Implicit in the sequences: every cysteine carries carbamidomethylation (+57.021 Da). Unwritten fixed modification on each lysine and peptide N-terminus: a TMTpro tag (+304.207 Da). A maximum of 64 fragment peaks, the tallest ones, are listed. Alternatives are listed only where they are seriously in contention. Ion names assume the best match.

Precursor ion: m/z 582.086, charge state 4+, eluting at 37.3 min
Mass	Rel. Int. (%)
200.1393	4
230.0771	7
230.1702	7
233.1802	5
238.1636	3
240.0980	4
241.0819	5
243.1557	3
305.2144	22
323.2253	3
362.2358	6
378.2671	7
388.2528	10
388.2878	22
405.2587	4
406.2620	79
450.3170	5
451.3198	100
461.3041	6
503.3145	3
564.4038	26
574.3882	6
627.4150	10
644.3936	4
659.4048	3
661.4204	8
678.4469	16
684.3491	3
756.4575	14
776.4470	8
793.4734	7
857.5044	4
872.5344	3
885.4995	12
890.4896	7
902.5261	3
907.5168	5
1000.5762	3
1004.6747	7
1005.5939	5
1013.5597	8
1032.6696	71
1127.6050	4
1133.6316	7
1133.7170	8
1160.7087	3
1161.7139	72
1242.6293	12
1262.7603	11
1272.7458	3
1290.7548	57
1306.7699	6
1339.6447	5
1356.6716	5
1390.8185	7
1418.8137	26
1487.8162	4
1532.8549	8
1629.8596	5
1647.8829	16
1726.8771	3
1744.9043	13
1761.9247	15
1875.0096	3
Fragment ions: 451.3198 = y1, 564.4038 = y2, 678.4469 = y3, 793.4734 = y4, 907.5168 = y5, 406.2620 = b1, 503.3145 = b2, 1032.6696 = b4, 1161.7139 = b5, 1290.7548 = b6, 1418.8137 = b7, 1532.8549 = b8, 1647.8829 = b9, 1761.9247 = b10, 1875.0096 = b11, 661.4204 = y3-NH3, 776.4470 = y4-NH3, 890.4896 = y5-NH3, 1272.7458 = b6-H2O, 1629.8596 = b9-H2O, 1744.9043 = b10-NH3, 378.2671 = a1, 1004.6747 = a4, 1133.7170 = a5, 1262.7603 = a6, 1390.8185 = a7, 230.0771 = internal ND, 627.4150 = internal PPK, 659.4048 = internal PKE, 756.4575 = internal PPKE, 885.4995 = internal PPKEE, 1013.5597 = internal PPKEEQ, 305.2144 = tag ion
ID: TPPKEEQNDNLK, confident
PTMs: only the fixed ones
Protein match: Protein odr-4 homolog (Odr4, A0A8I6AVP7)
Protein positions: 47-58
Measured neutral mass: 2324.315 Da
Order not shown by the fragments: P3-K4

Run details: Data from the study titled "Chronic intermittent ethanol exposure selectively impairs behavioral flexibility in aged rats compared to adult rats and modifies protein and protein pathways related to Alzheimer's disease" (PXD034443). The sample was obtained from Rattus norvegicus. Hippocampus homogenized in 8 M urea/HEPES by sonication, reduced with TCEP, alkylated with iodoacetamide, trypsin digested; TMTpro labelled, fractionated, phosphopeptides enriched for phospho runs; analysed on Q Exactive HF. Experimental condition: material: hippocampus; time: aged (70 weeks old at start); tmt mix: ethanol gavage and water gavage rats; fraction: 1. The protease used was trypsin. Tandem mass spectra were obtained on Q Exactive HF.